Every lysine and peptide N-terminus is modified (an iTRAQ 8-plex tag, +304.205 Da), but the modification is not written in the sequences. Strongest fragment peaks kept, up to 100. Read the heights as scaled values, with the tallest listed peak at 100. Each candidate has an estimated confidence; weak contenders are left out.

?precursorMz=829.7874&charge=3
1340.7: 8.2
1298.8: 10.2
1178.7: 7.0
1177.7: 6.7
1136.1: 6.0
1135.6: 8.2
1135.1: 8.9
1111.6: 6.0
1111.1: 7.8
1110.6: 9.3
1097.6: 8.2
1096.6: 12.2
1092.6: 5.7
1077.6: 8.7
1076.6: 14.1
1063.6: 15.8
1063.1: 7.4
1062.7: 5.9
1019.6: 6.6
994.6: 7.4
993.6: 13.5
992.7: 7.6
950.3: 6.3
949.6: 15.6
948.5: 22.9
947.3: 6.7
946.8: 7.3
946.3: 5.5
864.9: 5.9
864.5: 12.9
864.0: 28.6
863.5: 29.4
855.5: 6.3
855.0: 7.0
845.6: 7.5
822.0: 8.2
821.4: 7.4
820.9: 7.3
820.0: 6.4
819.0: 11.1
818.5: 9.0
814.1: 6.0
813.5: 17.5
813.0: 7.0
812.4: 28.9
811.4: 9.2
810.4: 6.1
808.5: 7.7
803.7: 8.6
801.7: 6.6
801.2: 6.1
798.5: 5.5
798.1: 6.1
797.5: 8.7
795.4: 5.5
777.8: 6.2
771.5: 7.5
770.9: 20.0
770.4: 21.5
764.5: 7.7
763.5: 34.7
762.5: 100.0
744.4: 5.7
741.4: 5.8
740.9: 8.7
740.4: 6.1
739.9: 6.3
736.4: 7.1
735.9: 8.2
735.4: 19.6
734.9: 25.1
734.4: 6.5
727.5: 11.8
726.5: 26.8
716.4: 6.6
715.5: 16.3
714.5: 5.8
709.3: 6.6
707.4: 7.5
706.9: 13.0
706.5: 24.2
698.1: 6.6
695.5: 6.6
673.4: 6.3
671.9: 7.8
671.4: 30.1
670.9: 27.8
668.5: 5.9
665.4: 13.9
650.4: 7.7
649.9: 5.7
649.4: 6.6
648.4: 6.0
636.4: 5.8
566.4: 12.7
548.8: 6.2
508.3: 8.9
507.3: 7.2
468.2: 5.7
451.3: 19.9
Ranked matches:
1) LLSNLFANYAGADAPVDK - 99%
Modifications: only the fixed ones
Elemental formula: C99[13C]14H179N27[15N]2O33
Precursor error: -9.1 ppm
Matched intensity: 42%
Backbone bonds with an ion: 12 of 17
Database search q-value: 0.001
Protein match: Myosin-7 (Myh7, P02564)
Position in protein: 616-633
Organism: Rattus norvegicus
Assigned peaks:
762.5: y4
763.5: y4 iso1
863.5: b14++
670.9: b9++
734.9: b11++
706.5: b10++
948.5: y6
770.4: b12++
451.3: y1
715.5: b4-NH3
1063.6: b7
949.6: y6 iso1
1076.6: y8
665.4: y3
566.4: y2
819.0: b13-H2O++
1077.6: y8 iso1
822.0: y13++
1340.7: b9
992.7: b6
845.6: b5
1177.7: b8
1019.6: y7
716.4: b4-NH3 iso1
648.4: y3-NH3
714.5: b4-H2O

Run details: Biological source: Rattus norvegicus. Anti-Flag magnetic bead IP, acidic elution, trypsin digestion, iTRAQ 6-plex labelling, pooled, C18 desalting and high-pH reversed-phase fractionation; nano-LC C18 on Orbitrap Fusion with SPS-MS3 quantification. Recorded for this sample: strain: Sprague Dawley; material: primary neonatal cardiomyocytes; treatment: anti-Flag immunoprecipitation; medium: DMEM/F12 with 10% fetal bovine serum; mixed conditions: 3 Flag-MEF2A transfected and 3 non-transfected control IPs. Digested with trypsin. Peptides were fragmented with CID and the spectra were recorded on Orbitrap Fusion. Fragment tolerance: 0.5 m/z.